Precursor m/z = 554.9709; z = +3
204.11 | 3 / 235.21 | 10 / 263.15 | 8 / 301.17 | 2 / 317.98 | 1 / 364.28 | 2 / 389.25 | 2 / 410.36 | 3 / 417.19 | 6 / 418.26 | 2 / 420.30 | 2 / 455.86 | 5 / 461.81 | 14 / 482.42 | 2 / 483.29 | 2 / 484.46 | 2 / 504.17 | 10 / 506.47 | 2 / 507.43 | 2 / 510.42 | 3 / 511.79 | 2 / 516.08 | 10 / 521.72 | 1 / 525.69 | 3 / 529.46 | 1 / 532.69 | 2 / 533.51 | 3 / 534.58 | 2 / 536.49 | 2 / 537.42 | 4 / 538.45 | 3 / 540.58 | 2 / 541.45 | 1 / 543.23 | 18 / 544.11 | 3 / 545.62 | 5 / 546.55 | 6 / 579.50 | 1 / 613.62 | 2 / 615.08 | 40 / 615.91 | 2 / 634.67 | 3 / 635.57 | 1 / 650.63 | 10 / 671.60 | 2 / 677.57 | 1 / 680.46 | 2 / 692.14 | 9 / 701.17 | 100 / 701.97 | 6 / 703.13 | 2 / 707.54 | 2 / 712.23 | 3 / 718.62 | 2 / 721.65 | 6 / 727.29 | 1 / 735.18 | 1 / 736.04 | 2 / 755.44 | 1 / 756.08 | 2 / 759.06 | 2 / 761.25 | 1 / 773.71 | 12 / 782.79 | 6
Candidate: VYTAPRPLMTLTN(deam)GK - moderate
Neutral mass: 1661.891 Da
Fragment annotation: 204.11 is y2 +GK | 420.30 is y4 +TN(deam) | 615.08 is y11 2+ | 650.63 is y12 2+ +A | 701.17 is y13 2+ +T | 263.15 is b2 +VY | 759.06 is b14 2+ | 692.14 is y13-H2O 2+ | 461.81 is y13-H2O 3+ | 417.19 is b4-H2O | 235.21 is a2 | 504.17 is a5 | 516.08 is y14-H2O 3+ or y5-NH3 | 773.71 is y14-H2O 2+ or y14-NH3 2+ | 418.26 is b4-H2O iso1

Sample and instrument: Sample species: Trypanosoma brucei brucei TREU927. Sample details: strain: TREU927; material: affinity-purified mitoribosomal small subunit assembly intermediate. The enzyme used for digestion was trypsin. The mass spectrometer was LTQ Orbitrap Elite. Expect fragment mass errors of up to 0.5 m/z.